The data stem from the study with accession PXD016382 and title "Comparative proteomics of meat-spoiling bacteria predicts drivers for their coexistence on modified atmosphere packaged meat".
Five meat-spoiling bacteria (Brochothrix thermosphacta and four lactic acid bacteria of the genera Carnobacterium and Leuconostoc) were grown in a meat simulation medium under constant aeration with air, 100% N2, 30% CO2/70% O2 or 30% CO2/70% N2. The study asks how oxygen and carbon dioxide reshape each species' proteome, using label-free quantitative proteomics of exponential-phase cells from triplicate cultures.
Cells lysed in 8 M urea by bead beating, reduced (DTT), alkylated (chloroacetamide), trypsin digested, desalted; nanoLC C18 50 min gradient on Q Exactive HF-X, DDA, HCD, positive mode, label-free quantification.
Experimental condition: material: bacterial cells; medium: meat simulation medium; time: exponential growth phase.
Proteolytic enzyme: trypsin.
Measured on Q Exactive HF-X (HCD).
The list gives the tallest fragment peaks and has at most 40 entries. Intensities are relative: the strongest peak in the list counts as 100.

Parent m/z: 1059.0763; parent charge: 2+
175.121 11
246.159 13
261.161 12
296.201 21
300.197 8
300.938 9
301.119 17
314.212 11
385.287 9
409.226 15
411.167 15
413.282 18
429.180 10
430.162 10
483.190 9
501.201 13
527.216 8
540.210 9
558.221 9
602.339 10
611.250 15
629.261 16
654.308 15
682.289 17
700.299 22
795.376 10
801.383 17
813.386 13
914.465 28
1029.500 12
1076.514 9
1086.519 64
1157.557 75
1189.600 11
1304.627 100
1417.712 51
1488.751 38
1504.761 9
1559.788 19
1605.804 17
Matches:
  LSIVVTN[Deamidated]SILEDMVNQVGGK | 85%
Modifications: deamidation on N7
Bond coverage: 8 of 19
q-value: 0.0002
From protein: Metal ABC transporter substrate-binding protein (BTBSAS_40079, A0A1D2LM45)
Residues: 40-59
Species: Brochothrix thermosphacta
Observed mass: 2116.138 Da
Residues the ladder does not order: L1-I3, N7-I9, E11-V14, N15-V17, G18-K20
Marked peaks: 261.161 -> y(3); 296.201 -> b(3)-H2O; 314.212 -> b(3); 385.287 -> a(4); 413.282 -> b(4); 602.339 -> y(6); 1076.514 -> y(10); 1189.600 -> y(11); 1504.761 -> y(14); 1605.804 -> y(15)